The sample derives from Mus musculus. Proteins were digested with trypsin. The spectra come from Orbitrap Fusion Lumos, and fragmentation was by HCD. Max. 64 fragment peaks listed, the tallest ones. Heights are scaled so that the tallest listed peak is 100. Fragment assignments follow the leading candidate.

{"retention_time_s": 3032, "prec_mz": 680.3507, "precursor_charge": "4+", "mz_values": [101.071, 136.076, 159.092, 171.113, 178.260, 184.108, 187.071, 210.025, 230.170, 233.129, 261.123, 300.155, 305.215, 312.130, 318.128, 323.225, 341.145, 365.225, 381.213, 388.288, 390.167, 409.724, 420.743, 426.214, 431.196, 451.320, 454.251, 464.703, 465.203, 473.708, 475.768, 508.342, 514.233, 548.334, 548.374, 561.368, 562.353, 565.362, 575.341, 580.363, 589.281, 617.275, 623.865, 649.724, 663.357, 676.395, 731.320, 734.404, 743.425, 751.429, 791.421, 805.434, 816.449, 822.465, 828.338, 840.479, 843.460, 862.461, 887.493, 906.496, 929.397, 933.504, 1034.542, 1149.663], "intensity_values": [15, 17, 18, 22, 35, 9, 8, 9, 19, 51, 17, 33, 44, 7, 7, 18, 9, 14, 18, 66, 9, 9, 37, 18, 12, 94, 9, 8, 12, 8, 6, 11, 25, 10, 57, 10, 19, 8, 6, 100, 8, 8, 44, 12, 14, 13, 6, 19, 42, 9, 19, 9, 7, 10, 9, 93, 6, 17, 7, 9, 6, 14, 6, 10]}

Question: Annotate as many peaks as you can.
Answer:
- 101.071: Q immonium
- 136.076: Y immonium
- 159.092: W immonium
- 171.113: b(2)
- 187.071: internal GE
- 233.129: internal PY-CO
- 261.123: internal PY
- 300.155: b(3)
- 305.215: whole tag
- 318.128: internal MW
- 390.167: internal PYE
- 420.743: y(4) 2+
- 431.196: b(4)
- 451.320: y(1)
- 475.768: y(5)-H2O 2+
- 548.334: internal DK(+304.21)
- 561.368: internal K(+304.21)Q
- 562.353: y(2)-H2O
- 580.363: y(2)
- 589.281: a(5)
- 617.275: b(5)
- 663.357: y(12) 3+
- 676.395: internal DK(+304.21)Q
- 731.320: b(6)
- 734.404: internal ADDK(+304.21)
- 743.425: y(3)
- 791.421: internal DDK(+304.21)Q
- 822.465: y(4)-H2O
- 828.338: b(7)-NH3
- 840.479: y(4)

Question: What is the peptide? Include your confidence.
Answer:
1. LGEMWNNTAADDK(+304.21)QPYEK(+304.21) | confident